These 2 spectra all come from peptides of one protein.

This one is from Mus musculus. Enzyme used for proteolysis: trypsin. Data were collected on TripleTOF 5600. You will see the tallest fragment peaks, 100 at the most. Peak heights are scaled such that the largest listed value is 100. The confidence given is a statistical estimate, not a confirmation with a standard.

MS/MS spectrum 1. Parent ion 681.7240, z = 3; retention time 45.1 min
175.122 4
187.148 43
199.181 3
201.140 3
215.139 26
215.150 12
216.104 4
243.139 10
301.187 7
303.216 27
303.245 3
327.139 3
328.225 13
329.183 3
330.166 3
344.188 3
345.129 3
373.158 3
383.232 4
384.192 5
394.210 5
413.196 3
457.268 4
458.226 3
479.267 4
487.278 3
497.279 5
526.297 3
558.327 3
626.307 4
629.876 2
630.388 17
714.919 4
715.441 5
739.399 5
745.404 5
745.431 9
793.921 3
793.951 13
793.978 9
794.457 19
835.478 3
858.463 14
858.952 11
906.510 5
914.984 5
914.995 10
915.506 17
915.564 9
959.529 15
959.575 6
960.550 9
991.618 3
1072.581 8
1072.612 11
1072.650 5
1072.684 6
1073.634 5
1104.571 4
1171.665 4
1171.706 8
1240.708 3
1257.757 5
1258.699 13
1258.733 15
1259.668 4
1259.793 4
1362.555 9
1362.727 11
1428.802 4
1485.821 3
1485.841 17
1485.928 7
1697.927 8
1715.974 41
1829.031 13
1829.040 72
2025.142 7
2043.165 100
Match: TLLETGGISVLTLDVLDKR
Reliability: 0.99
Annotation: 2043.165 = precursor, 1829.040 = y17, 187.148 = a2, 1715.974 = y16, 303.216 = y2, 215.139 = b2, 794.457 = y15 2+ iso1, 630.388 = y5, 1485.841 = y14, 1258.733 = y11, 858.463 = y16 2+, 793.951 = y15 2+, 328.225 = b3, 745.431 = y6, 1171.706 = y10, 1697.927 = y16-H2O, 1072.650 = y9, 906.510 = y17-NH3 2+, 457.268 = b4, 714.919 = y13 2+, 1240.708 = y11-H2O, 329.183 = internal TGGI, 330.166 = internal TLD, 629.876 = y11 2+

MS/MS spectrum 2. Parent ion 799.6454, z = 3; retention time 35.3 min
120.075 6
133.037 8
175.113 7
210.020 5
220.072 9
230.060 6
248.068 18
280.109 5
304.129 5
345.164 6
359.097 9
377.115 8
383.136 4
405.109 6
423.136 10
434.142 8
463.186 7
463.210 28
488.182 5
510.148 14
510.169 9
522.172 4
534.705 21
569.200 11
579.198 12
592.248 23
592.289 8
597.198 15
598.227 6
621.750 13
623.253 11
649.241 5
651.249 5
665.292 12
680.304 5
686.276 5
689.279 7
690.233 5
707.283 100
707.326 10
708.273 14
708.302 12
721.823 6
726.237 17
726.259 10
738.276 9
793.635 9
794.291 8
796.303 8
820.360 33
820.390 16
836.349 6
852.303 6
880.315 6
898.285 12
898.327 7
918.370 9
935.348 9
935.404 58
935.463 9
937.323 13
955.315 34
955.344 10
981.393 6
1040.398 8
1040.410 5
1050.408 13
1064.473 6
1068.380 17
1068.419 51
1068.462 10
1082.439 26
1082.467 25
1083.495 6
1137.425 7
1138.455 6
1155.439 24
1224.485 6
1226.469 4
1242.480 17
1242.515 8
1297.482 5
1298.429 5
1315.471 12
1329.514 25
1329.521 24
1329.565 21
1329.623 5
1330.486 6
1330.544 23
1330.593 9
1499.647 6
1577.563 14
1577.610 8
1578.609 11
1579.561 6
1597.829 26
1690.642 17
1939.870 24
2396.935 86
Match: C[+57.0215]SEGYEGDGISC[+57.0215]FDIDEC[+57.0215]QR
Reliability: 0.99
Annotation: 707.283 = y5, 935.404 = y7, 955.315 = b9, 820.360 = y6, 463.210 = y3, 1082.467 = y8, 1329.521 = y10, 1155.439 = b11, 592.248 = y4, 248.068 = b2, 726.237 = b6, 1068.380 = b10, 1242.480 = y9, 1690.642 = b15, 597.198 = b5, 1577.563 = b14, 621.750 = y9 2+, 1315.471 = b12, 898.285 = b8, 423.136 = internal C[+57.0215]FD, 918.370 = y7-NH3, 220.072 = a2, 359.097 = b3-H2O, 510.169 = internal SC[+57.0215]FD, 793.635 = precursor-H2O 3+, 377.115 = b3, 434.142 = b4, 1040.398 = a10, 689.279 = y5-H2O, 1137.425 = b11-H2O, 1224.485 = y9-H2O, 1499.647 = y12, 230.060 = b2-H2O, 405.109 = internal DEC[+57.0215], 836.349 = y14 2+

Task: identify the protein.
Pro-epidermal growth factor (Egf, P01132).

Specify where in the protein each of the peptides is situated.
TLLETGGISVLTLDVLDKR (201-219), CSEGYEGDGISCFDIDECQR (906-925).

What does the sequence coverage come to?
The peptides include 39 of the 1217 residues of the protein (3%).